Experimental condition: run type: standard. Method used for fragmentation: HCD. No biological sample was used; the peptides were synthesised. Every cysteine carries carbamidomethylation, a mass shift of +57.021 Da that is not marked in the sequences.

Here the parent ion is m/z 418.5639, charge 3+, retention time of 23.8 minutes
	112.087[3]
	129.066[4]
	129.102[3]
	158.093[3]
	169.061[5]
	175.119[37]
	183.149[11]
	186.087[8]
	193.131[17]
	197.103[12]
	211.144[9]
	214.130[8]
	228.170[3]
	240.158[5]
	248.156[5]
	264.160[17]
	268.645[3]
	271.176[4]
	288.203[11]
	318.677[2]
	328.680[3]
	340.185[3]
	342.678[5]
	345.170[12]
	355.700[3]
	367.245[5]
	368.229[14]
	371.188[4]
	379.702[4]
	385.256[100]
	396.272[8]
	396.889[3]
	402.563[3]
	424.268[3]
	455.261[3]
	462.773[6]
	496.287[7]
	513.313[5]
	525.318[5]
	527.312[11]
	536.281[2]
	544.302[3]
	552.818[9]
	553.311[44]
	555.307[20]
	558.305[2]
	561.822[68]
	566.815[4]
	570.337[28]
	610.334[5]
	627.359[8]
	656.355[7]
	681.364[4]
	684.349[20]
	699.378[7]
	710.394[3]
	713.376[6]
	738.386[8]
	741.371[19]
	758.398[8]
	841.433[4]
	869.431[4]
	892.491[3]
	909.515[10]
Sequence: MGRPLEGQPLR (confident, 99%)
Molecular formula: C53H92N18O15S
Theoretical neutral mass: 1252.6710 Da
Mass error: -0.9 ppm
Share of listed intensity explained: 80%
Bonds covered: 8 of 10
Neutral mass: 1252.670 Da
Interpreted peaks: R-NH3 immonium (112.087), y1-NH3 (158.093), y1 (175.119), int PL-CO (183.149), int GQ (186.087), y3^2+ (193.131), int PL (211.144), int GR (214.130), y2-NH3 (271.176), y2 (288.203), int PLE (340.185), b6^2+ (342.678), b3 (345.170), y3-H2O (367.245), y3-NH3 (368.229), b7^2+ (371.188), y3 (385.256), int GRPL (424.268), y8^2+ (455.261), y4-NH3 (496.287), y4 (513.313), a5 (527.312), y10-H2O^2+ (552.818), y5-NH3 (553.311), b5 (555.307), y10^2+ (561.822), y5 (570.337), a6 (656.355), y6-H2O (681.364), b6 (684.349), y6 (699.378), a7 (713.376), b7 (741.371), a8 (841.433), b8 (869.431), y8-NH3 (892.491), y8 (909.515)